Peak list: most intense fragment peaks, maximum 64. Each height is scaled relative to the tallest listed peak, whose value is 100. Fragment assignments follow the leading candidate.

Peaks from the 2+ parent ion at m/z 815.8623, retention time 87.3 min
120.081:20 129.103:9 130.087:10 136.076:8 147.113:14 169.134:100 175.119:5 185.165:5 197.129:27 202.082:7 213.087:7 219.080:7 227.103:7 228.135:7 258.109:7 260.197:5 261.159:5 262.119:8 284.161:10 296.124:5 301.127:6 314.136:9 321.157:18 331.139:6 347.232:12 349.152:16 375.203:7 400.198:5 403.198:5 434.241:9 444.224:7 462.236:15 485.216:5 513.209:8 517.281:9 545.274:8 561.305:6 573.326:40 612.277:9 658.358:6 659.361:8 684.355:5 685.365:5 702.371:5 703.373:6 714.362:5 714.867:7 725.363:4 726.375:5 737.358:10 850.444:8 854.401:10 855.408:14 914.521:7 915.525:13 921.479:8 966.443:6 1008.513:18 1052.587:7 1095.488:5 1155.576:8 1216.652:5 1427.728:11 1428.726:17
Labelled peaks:
mz,ion
120.081,immonium F
1008.513,y9
737.358,y6
921.479,y8
136.076,immonium Y
850.444,y7
1155.576,y10
219.080,a2
175.119,y1
Rank 1: DMNDFSAINEVYGR - 90%
Mods: none
Molecular formula: C69H103N19O25S
Share of listed intensity explained: 14%
Bond coverage: 6 of 13
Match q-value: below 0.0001
Neutral mass: 1629.710 Da
Stretches of unproven order: D1-D4, N9-G13

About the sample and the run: Species sampled: Moorella thermoacetica ATCC 39073. Proteins extracted with 1% SDS and 8 M urea, sonicated, trypsin digested, C18 spin column cleanup; EASY-nano-LC 1200 coupled to Orbitrap Fusion Lumos, DDA, label-free. Conditions of this sample: strain: ATCC 39073. The protein sample was treated with trypsin for digestion. Instrument: Orbitrap Fusion Lumos, HCD.